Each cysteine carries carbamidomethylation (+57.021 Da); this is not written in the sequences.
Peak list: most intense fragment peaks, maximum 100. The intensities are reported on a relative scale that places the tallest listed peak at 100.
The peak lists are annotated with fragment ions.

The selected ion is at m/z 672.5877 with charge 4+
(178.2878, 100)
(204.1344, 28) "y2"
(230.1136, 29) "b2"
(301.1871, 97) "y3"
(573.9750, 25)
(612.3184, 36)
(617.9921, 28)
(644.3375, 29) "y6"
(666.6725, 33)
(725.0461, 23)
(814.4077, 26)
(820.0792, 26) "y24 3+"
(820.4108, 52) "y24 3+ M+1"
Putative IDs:
1. TQDATHGNSLSHRVPGSIGQNQTPGK [0.60]
Precursor neutral mass: 2686.322 Da

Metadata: Sample from Escherichia coli. Sample details: run type: fraction series; strain: K12; material: affinity pull-down eluate from cell lysate; genotype: SPA-tagged nusG; treatment: anti-FLAG pull-down, bait NusG; extract: sulfo-SDA crosslinked tryptic peptides, peptide size exclusion fraction; fraction: SEC fraction 08. Cleaved with trypsin. Spectra from Orbitrap Fusion Lumos.